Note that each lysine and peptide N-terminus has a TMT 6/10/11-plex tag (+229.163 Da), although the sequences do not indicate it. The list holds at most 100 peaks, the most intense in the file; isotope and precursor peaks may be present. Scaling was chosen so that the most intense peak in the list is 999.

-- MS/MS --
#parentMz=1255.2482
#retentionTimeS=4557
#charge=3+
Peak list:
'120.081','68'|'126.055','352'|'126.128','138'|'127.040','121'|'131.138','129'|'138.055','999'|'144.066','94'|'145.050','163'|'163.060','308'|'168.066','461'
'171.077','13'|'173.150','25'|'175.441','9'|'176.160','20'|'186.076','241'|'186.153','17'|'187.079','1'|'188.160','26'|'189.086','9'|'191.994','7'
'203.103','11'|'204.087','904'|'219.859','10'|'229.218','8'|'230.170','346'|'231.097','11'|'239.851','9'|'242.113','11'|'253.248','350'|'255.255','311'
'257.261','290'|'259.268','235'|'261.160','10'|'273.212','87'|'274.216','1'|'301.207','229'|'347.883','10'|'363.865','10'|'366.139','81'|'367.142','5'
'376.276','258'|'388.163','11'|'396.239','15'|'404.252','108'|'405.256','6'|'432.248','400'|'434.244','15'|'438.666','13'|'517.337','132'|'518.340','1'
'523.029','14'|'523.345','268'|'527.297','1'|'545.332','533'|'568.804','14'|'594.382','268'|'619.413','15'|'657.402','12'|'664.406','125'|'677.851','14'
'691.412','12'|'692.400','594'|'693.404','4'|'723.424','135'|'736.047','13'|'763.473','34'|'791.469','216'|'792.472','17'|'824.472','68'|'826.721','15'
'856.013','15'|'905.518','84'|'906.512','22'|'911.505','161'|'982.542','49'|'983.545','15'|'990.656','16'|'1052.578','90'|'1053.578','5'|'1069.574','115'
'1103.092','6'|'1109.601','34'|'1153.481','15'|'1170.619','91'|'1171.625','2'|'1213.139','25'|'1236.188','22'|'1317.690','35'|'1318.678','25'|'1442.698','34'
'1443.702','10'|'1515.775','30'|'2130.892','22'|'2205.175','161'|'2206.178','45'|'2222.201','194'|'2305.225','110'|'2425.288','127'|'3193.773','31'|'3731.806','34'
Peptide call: AMLFVN[+1540.5285]FTSASTEAFK selected as M+1 - 0.90
PTMs: an N-glycan of composition HexNAc2Hex7 on N6
Share of listed intensity explained: 72%
Measured neutral mass: 3762.723 Da (M+1 peak)
Order taken from the database: none
What each peak is:
mz,ion
120.08,Imm-F
126.13,reporter ion
131.14,reporter ion
138.06,HexNAc fragment oxonium
144.07,HexNAc fragment oxonium
168.07,HexNAc-2H2O oxonium
171.08,int TS-H2O
186.08,HexNAc-H2O oxonium
187.08,HexNAc-H2O oxonium iso1
189.09,int TS
203.10,int TE-CO
204.09,HexNAc oxonium
230.17,intact tag
231.10,int TE
261.16,int LF
273.21,a1
274.22,a1 iso1
301.21,b1
366.14,HexHexNAc oxonium
367.14,HexHexNAc oxonium iso1
376.28,y1
404.25,a2
405.26,a2 iso1
432.25,b2
517.34,a3
518.34,a3 iso1
523.35,y2
545.33,b3
594.38,y3
664.41,a4
692.40,b4
693.40,b4 iso1
723.42,y4
763.47,a5
791.47,b5
792.47,b5 iso1
824.47,y5
905.52,b6
911.51,y6
982.54,y7
983.55,y7 iso1
1052.58,b7
1053.58,b7 iso1
1069.57,y8
1170.62,y9
1171.63,y9 iso1
1213.14,Y1 2+
1317.69,y10
2222.20,Y0
2425.29,Y1

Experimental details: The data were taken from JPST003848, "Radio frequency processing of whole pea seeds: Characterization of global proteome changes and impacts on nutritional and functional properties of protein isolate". Taxon: Lathyrus oleraceus subsp. oleraceus. Experimental condition: material: seed protein isolate. Peptides were produced with trypsin as the protease. The instrument used was Q Exactive.